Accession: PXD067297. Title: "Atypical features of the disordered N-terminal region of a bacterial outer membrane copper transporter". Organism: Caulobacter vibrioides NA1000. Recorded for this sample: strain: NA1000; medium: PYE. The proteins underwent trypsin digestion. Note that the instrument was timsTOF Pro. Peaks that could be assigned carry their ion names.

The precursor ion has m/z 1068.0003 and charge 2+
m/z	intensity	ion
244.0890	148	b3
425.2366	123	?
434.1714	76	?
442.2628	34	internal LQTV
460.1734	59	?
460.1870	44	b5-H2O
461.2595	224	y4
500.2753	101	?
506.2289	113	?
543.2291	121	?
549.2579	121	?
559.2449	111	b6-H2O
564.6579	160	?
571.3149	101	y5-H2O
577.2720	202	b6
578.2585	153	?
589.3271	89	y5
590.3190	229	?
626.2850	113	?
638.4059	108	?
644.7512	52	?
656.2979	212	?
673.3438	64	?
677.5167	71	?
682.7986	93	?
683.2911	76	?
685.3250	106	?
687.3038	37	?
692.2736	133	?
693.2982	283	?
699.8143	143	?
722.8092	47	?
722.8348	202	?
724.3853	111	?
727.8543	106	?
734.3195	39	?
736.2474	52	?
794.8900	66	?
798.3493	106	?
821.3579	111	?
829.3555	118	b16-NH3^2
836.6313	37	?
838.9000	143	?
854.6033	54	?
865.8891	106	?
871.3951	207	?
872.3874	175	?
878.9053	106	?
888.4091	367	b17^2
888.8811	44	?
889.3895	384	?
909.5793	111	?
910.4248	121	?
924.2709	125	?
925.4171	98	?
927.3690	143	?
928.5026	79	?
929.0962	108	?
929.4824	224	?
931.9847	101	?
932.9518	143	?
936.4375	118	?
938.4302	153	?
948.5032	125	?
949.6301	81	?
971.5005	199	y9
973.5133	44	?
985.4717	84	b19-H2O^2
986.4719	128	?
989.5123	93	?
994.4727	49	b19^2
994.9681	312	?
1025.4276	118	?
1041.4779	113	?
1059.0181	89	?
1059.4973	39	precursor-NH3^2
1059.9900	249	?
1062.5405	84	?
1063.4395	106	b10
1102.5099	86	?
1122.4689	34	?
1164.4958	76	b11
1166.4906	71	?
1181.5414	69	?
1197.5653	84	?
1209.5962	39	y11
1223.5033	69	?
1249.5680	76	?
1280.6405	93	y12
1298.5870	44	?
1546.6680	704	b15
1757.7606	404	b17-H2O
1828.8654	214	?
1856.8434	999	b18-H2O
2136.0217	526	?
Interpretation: GGEAYVDYAHTPDGLQTVLE
Conf.: firm
Elemental formula: C94H139N23O34
Theoretical neutral mass: 2133.9855 Da
Precursor mass error: +0.3 ppm
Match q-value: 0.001
Protein: UDP-N-acetylmuramoyl-L-alanyl-D-glutamate--2,6-diaminopimelate ligase (murE, Q9A595)
Location: 344-363
Species: Caulobacter vibrioides
Neutral mass: 2133.986 Da
Peptide ends: one end was not made by the enzyme
Residues the ladder does not order: G1-E3, A4-V6, D7-Y8, P12-L15, V18-L19